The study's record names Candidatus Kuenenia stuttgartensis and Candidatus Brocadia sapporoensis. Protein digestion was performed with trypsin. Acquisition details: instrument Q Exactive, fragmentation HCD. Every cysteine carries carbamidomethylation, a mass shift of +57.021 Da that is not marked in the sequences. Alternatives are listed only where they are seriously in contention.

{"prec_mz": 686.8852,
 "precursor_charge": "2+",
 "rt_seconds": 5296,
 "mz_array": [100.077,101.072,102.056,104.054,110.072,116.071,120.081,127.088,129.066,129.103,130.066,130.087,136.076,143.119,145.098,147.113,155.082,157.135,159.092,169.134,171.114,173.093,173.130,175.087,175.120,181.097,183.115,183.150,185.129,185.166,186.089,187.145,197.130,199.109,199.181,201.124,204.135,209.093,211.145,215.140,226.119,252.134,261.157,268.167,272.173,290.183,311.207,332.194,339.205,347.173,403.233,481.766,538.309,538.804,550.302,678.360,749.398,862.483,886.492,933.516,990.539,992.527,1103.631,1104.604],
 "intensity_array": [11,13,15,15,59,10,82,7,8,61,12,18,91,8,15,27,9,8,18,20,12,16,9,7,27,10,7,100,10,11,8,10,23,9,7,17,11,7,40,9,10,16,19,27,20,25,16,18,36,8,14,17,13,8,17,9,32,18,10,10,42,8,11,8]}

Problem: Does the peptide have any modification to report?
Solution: No, none to report.

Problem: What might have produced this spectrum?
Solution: ATPLGAIAQFAAGGK
Estimated confidence: near certain, 99%

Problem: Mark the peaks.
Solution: 147.11 is y1+, 204.14 is y2+, 261.16 is y3+, 332.19 is y4+, 403.23 is y5+, 550.30 is y6+, 678.36 is y7+, 749.40 is y8+, 862.48 is y9+, 933.52 is y10+, 990.54 is y11+, 1103.63 is y12+, 173.09 is b2+, 129.10 is y1-H2O+, 130.09 is y1-NH3+, 155.08 is b2-H2O+, 252.13 is b3-H2O+, 145.10 is a2+, 186.09 is int. AGG, 268.17 is int. PLG, 339.21 is int. PLGA, 347.17 is int. AQF, 101.07 is imm Q, 120.08 is imm F